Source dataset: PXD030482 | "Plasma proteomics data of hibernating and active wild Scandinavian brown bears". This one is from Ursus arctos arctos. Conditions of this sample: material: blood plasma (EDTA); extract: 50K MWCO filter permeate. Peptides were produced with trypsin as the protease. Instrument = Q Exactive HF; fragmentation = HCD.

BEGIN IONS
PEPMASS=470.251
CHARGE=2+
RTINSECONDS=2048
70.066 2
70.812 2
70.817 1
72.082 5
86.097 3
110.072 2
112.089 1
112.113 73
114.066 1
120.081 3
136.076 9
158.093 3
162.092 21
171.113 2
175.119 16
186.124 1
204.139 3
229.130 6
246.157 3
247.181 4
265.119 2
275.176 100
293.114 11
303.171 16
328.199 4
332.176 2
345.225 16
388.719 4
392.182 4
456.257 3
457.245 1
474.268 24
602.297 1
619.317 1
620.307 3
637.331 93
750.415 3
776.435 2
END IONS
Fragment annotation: 175.12 y1 | 246.16 y2 | 345.23 y3 | 474.27 y4 | 637.33 y5 | 750.42 y6 | 303.17 b2 | 158.09 y1-17 | 229.13 y2-17 | 328.20 y3-17 | 456.26 y4-18 | 457.25 y4-17 | 619.32 y5-18 | 620.31 y5-17 | 162.09 a1 | 275.18 a2 | 171.11 int(VA) | 265.12 int(YE-28) | 293.11 int(YE) | 392.18 int(YEV) | 72.08 immonium V | 86.10 immonium L/I | 136.08 immonium Y
Rank 1: (+26.02)-YLYEVAR
Assignment confidence: 0.80